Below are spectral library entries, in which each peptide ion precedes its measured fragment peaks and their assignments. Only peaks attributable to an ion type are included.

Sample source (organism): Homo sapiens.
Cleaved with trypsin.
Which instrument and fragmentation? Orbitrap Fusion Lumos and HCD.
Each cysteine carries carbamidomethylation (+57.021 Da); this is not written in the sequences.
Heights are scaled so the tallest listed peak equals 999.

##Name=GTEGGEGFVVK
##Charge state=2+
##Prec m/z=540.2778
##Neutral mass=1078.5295
792.432 / 999 = y8
921.477 / 488 = y9
549.344 / 466 = y5
141.067 / 328 = b2-H2O
147.114 / 320 = y1
735.410 / 305 = y7
246.183 / 294 = y2
159.078 / 274 = b2
131.083 / 249 = a2
345.253 / 189 = y3
270.111 / 182 = b3-H2O
903.466 / 178 = y9-H2O
187.073 / 159 = internal EG
102.056 / 136 = imm. E
129.104 / 127 = y1-H2O
678.390 / 106 = y6
130.087 / 105 = y1-NH3
244.095 / 94 = internal EGG
492.322 / 90 = y4
304.168 / 72 = internal GFV
120.082 / 64 = imm. F
203.104 / 50 = internal TE-CO
660.376 / 49 = y6-H2O
169.061 / 48 = internal EG-H2O
231.099 / 42 = internal TE
327.131 / 41 = b4-H2O
531.268 / 36 = parent-H2O++
213.088 / 34 = internal TE-H2O
816.367 / 33 = b9-H2O
How sure: 0.99

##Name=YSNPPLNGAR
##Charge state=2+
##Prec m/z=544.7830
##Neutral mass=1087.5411
724.418 / 999 = y7
362.712 / 738 = y7++
627.363 / 643 = y6
136.077 / 429 = imm. Y
838.452 / 176 = y8
314.184 / 175 = y6++
925.500 / 144 = y9
175.119 / 91 = y1
223.109 / 87 = a2
251.104 / 82 = b2
417.224 / 76 = y4
530.306 / 58 = y5
303.178 / 45 = y3
212.104 / 43 = internal NP
821.436 / 41 = y8-NH3
610.337 / 41 = y6-NH3
202.083 / 38 = internal SN
How sure: 0.99